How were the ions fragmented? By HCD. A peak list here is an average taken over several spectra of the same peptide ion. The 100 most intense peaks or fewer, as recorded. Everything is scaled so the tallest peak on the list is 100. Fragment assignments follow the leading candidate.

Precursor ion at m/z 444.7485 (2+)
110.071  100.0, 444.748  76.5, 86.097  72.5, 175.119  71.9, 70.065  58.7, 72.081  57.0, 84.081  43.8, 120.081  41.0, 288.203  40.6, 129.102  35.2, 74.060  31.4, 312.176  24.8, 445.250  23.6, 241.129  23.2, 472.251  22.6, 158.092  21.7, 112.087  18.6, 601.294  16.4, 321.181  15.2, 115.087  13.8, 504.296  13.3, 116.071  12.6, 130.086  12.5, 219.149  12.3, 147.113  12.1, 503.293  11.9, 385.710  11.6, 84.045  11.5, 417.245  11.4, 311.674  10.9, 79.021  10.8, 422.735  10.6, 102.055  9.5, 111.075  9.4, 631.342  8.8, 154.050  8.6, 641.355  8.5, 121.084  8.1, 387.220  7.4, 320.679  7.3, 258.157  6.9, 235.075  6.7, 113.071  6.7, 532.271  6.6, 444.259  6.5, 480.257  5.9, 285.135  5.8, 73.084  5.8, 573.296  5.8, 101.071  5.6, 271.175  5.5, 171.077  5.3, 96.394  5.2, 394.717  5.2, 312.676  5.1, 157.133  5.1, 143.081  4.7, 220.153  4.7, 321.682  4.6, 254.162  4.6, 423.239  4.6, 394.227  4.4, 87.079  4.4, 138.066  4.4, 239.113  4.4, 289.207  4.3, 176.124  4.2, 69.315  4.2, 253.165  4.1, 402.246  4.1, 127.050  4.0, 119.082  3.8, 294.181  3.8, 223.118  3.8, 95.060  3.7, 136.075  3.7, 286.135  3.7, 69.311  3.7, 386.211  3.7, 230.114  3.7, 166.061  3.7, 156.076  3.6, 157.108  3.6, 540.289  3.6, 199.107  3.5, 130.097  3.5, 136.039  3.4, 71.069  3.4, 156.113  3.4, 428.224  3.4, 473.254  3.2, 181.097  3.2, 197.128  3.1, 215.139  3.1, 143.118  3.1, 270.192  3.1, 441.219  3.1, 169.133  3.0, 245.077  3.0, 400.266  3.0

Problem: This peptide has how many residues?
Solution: Peptide length = 7 residues.

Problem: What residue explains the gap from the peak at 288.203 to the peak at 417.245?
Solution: Delta = 129.042; match: glutamate (E) (residue mass 129.043).

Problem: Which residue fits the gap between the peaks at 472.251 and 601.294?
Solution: The gap is 129.043, which matches glutamate (E), residue mass 129.043.

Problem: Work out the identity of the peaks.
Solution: 175.119 y1 | 288.203 y2 | 417.245 y3 | 532.271 y4 | 631.342 y5 | 394.227 y6 2+ | 258.157 b2 | 472.251 b4 | 601.294 b5 | 157.108 y1-H2O | 158.092 y1-NH3 | 270.192 y2-H2O | 271.175 y2-NH3 | 385.710 y6-NH3 2+ | 241.129 b2-NH3 | 74.060 a1 | 444.259 a4 | 573.296 a5 | 444.748 p 2+ | 72.081 imm. V | 84.045 imm. E-H2O | 86.097 imm. L/I | 102.055 imm. E | 112.087 imm. R-NH3 | 73.084 imm. V isotope | 176.124 y1 isotope | 289.207 y2 isotope | 386.211 y6-NH3 2+ isotope | 445.250 p 2+ isotope | 473.254 b4 isotope

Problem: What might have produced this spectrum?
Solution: TRVDELR (confidence 0.99)